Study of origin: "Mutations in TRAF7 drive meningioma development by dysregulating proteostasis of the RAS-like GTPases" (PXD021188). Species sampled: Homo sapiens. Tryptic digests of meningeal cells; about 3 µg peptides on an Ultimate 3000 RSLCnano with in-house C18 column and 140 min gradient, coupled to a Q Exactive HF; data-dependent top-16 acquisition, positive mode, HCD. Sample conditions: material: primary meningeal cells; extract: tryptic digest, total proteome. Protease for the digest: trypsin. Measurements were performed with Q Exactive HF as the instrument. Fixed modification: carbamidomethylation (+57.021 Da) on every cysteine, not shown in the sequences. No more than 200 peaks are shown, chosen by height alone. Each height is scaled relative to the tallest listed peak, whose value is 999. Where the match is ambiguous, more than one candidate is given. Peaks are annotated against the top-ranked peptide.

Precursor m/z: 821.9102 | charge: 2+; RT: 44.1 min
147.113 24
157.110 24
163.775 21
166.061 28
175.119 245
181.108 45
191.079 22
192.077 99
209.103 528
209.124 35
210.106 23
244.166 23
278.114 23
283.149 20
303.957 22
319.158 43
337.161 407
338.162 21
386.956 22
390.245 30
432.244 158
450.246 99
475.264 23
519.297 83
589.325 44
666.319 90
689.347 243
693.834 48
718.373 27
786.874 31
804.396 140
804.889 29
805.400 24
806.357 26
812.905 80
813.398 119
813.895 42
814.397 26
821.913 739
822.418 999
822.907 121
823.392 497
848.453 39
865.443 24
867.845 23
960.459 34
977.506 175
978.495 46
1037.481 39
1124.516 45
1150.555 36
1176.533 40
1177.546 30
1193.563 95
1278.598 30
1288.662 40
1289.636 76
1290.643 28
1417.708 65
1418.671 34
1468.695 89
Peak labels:
y1 +R 175.119
y4 +STR 519.297
y7 +SLE 848.453
y8 +E 977.506
y10 +TD 1193.563
b2 +AH 209.103
b3 +Q 337.161
b4 +I 450.246
b6 +TD 666.319
b10 1124.516
b13 +STR 1468.695
y1-H2O 157.110
y8-NH3 960.459
y10-NH3 1176.533
y11-H2O 1288.662
y11-NH3 1289.636
y12-NH3 1417.708
a2 181.108
precursor-H2O^2+ 812.905
precursor-NH3^2+ 813.398
precursor^2+ 821.913
b2 iso1 210.106
b3 iso1 338.162
precursor-NH3^2+ iso1 813.895
precursor-NH3^2+ iso2 814.397
precursor^2+ iso1 822.418
y10-NH3 iso1 1177.546
y11-NH3 iso1 1290.643
Candidate: AHQITDESLESTRR 0.99
Molecular formula: C66H111N23O26
Monoisotopic mass: 1641.8071 Da
Share of listed intensity explained: 68%
Bond coverage: 7 of 13
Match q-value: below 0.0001
Taxon: Homo sapiens
Measured neutral mass: 1641.806 Da
Residues whose order the peaks leave open: A1-H2, T5-D6, S8-E10, S11-R13